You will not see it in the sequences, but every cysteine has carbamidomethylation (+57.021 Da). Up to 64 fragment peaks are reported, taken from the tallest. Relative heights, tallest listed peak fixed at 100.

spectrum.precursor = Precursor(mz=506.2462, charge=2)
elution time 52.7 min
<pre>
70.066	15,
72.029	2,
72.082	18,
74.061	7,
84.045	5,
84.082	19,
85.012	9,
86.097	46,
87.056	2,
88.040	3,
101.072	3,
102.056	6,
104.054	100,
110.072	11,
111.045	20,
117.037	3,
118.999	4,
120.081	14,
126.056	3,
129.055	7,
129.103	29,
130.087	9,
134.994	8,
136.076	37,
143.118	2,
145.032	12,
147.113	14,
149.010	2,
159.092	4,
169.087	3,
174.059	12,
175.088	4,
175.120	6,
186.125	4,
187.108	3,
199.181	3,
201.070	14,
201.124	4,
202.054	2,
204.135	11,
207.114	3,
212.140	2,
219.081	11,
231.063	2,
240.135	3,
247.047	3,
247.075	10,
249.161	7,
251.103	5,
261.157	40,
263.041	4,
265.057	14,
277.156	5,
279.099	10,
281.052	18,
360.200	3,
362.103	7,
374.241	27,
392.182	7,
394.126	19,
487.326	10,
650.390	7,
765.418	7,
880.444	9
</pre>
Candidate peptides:
  MDDYLLGGK (prob. 99%)
Modifications: none
Calculated monoisotopic mass: 1010.4743 Da
Precursor error: +3.5 ppm
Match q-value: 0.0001
Source protein: Sulfate adenylyltransferase (sat, Q1Q354)
Position in protein: 151-159
Neutral mass: 1010.478 Da
Marked peaks: 147.113: y1, 204.135: y2, 261.157: y3, 374.241: y4, 487.326: y5, 650.390: y6, 765.418: y7, 880.444: y8, 247.075: b2, 362.103: b3, 129.103: y1-H2O, 130.087: y1-NH3, 186.125: y2-H2O, 187.108: y2-NH3, 219.081: a2, 231.063: internal-DD, 249.161: internal-YL-CO, 251.103: internal-DY-CO, 277.156: internal-YL, 279.099: internal-DY, 392.182: internal-DYL, 394.126: internal-DDY, 84.082: immonium K-NH3, 86.097: immonium L/I, 88.040: immonium D, 104.054: immonium M, 136.076: immonium Y

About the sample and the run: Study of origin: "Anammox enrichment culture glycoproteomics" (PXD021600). The study covers Candidatus Kuenenia stuttgartensis and Candidatus Brocadia sapporoensis. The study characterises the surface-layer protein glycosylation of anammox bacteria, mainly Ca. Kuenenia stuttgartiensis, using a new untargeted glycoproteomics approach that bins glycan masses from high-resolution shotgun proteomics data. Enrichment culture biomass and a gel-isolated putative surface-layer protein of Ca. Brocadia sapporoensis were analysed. Sample conditions: material: enrichment culture biomass. Cleaved with trypsin. Instrument: Q Exactive; fragmentation: HCD.